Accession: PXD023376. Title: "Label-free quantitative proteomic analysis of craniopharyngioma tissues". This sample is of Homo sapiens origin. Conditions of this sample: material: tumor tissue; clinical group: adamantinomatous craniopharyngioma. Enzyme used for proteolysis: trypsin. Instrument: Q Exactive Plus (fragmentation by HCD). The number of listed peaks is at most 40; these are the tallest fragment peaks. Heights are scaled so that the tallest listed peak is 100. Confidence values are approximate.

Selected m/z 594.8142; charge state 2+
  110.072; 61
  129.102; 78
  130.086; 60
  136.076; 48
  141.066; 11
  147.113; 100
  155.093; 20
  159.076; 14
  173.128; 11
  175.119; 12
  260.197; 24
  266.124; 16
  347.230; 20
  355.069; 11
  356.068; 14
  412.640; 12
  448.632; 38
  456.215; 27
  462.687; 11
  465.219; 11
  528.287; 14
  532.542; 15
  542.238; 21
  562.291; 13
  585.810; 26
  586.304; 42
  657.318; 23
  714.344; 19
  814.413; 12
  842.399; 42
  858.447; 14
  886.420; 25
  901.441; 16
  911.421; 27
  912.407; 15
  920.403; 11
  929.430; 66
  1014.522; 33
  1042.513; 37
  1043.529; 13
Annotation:
147.113 y_1 +K
260.197 y_2 +L
347.230 y_3 +S
657.318 b_5
714.344 b_6 +G
842.399 b_7 +Q
929.430 b_8 +S
465.219 b_8++
1042.513 b_9 +L
129.102 y_1-H2O
130.086 y_1-NH3
911.421 b_8-H2O
912.407 b_8-NH3
456.215 b_8-H2O++
901.441 a_8
1014.522 a_9
585.810 precursor-H2O++
586.304 precursor-NH3++
Candidate sequences:
- RLEEEGQSLK	99%
Elemental formula: C49H85N15O19
Calculated monoisotopic mass: 1187.6146 Da
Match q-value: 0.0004
Source protein: Glial fibrillary acidic protein (GFAP, P14136)
Organism: Homo sapiens